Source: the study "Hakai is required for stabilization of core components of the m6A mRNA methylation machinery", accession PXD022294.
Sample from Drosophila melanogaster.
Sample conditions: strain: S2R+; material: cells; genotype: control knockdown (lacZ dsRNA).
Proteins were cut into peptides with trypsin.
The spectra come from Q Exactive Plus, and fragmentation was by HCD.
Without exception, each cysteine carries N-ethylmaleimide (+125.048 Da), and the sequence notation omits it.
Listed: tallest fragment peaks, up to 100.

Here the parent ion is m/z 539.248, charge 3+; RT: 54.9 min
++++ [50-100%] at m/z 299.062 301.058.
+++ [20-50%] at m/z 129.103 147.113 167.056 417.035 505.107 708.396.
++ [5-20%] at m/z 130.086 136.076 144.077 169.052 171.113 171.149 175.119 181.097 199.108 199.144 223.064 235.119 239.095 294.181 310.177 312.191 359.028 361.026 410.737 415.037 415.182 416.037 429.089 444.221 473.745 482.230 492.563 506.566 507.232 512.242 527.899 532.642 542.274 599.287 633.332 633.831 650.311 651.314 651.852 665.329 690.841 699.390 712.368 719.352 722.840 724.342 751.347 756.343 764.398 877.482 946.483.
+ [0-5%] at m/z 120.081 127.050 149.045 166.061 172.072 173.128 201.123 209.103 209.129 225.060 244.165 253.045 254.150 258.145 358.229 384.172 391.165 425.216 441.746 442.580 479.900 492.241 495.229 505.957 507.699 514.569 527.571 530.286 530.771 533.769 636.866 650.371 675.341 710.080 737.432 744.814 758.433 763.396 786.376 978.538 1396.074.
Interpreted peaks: 129.103 y1-H2O; 130.086 y1-NH3; 136.076 Imm-Y; 144.077 a2; 147.113 y1; 172.072 b2; 310.177 y2; 425.216 y7 2+; 441.746 y8-CH4SO 2+; 473.745 y8 2+; 482.230 y12 3+; 542.274 y9 2+; 599.287 y5; 665.329 y11 2+; 690.841 y12-CH4SO 2+; 712.368 y6; 719.352 y13-CH4SO 2+; 722.840 y12 2+; 751.347 y13 2+; 946.483 y8
Possible sequences: {"NGDM[Oxidation]VHPHIAAM[Oxidation]YK": "secure"}
PTMs: oxidation on M4 and oxidation on M12
Formula: C69H106N20O21S2
Cleavages seen: 10 of 13
Source protein: DNA-directed RNA polymerase I subunit RPA1 (RpI1, P91875)
Protein positions: 159-172
Neutral mass: 1614.722 Da